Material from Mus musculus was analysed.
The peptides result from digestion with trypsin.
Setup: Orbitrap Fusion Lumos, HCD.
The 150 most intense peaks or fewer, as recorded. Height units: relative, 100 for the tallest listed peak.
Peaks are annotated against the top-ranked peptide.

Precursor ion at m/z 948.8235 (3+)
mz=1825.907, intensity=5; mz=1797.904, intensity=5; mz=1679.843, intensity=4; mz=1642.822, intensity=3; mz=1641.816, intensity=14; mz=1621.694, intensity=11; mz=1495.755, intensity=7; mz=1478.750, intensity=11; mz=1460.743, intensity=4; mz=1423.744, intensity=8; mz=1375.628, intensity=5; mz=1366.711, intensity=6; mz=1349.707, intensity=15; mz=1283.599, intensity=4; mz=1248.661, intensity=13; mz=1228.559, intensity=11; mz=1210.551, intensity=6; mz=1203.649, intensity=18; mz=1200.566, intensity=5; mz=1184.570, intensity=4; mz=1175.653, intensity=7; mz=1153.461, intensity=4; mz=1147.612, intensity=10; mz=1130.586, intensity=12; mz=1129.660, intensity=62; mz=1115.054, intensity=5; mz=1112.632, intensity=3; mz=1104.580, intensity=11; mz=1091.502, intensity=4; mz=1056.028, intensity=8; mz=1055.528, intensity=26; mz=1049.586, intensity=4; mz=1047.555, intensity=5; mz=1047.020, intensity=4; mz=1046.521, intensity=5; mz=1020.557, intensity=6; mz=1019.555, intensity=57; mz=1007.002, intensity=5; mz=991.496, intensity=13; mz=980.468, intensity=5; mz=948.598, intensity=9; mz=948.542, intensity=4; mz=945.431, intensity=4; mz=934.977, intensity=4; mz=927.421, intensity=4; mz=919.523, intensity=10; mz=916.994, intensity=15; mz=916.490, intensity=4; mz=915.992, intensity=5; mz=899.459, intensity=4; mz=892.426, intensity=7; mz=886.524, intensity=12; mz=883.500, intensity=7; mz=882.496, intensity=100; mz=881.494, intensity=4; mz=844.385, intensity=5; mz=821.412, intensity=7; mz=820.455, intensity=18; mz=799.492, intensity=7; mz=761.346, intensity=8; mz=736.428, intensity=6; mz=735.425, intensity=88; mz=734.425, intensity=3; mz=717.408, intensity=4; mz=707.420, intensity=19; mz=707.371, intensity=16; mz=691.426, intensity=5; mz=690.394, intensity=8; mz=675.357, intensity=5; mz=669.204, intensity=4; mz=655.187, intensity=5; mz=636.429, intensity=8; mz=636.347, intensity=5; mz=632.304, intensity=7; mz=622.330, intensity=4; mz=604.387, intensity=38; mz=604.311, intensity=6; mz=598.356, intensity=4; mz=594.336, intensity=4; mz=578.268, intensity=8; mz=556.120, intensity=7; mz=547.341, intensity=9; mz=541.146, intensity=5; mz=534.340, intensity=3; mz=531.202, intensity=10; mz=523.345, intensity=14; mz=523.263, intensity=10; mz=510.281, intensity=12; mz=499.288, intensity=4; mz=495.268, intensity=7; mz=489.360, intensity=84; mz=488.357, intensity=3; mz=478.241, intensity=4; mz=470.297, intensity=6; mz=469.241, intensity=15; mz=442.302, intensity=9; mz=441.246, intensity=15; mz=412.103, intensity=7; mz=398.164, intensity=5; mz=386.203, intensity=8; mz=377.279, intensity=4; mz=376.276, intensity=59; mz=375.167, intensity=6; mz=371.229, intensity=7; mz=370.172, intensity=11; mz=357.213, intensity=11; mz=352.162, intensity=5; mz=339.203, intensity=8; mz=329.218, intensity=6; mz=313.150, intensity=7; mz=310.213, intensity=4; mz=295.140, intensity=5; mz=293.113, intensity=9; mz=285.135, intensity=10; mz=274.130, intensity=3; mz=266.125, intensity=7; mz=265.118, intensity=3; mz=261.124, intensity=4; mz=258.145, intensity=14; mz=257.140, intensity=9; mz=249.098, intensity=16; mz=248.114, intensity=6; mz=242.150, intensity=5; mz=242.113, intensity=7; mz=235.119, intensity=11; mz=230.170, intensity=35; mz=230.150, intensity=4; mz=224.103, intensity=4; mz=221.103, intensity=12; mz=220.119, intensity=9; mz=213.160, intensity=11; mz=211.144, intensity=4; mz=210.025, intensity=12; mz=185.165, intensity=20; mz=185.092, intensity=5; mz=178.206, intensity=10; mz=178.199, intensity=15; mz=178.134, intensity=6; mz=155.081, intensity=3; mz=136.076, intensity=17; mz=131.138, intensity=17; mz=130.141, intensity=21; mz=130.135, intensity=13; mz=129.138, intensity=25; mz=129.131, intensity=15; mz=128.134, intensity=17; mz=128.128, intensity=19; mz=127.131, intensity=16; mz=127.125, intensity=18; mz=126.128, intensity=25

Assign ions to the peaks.
376.276 -> y1 | 489.360 -> y2 | 604.387 -> y3 | 882.496 -> y5 | 1019.555 -> y6 | 510.281 -> y6++ | 1147.612 -> y7 | 1248.661 -> y8 | 1349.707 -> y9 | 675.357 -> y9++ | 1478.750 -> y10 | 1641.816 -> y11 | 821.412 -> y11++ | 1797.904 -> y13 | 899.459 -> y13++ | 934.977 -> y14++ | 1007.002 -> y16++ | 213.160 -> b2 | 357.213 -> b4 | 470.297 -> b5 | 598.356 -> b6 | 1047.555 -> b11 | 1104.580 -> b12 | 1203.649 -> b13 | 1366.711 -> b14 | 1495.755 -> b15 | 1825.907 -> b18 | 1055.528 -> b20++ | 1130.586 -> y7-NH3 | 1460.743 -> y10-H2O | 1115.054 -> y18-H2O++ | 339.203 -> b4-H2O | 717.408 -> b7-H2O | 1679.843 -> b17-H2O | 1046.521 -> b20-H2O++ | 185.165 -> a2 | 329.218 -> a4 | 442.302 -> a5 | 1175.653 -> a13 | 155.081 -> int PG | 224.103 -> int PGS-H2O | 235.119 -> int HP | 242.113 -> int PGS | 242.150 -> int IQ | 257.140 -> int HF-CO | 258.145 -> int SGI | 265.118 -> int YE-CO | 266.125 -> int QH | 285.135 -> int HF | 293.113 -> int YE | 313.150 -> int PGSA | 370.172 -> int PGSAG | 386.203 -> int SGIQ | 469.241 -> int PGSAGV | 531.202 -> int HFMD | 136.076 -> immonium Y | 230.170 -> whole tag | 126.128 -> reporter ion | 127.125 -> reporter ion | 127.131 -> reporter ion | 128.128 -> reporter ion | 128.134 -> reporter ion | 129.131 -> reporter ion | 129.138 -> reporter ion | 130.135 -> reporter ion | 130.141 -> reporter ion | 131.138 -> reporter ion | 377.279 -> y1 13C | 883.500 -> y5 13C | 1020.557 -> y6 13C | 1047.020 -> b20-H2O++ 13C | 1056.028 -> b20++ 13C | 1642.822 -> y11 13C

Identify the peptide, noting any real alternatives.
* LVSGIQHPGSAGVYETTQHFMDIK(+229.16): very high, 99%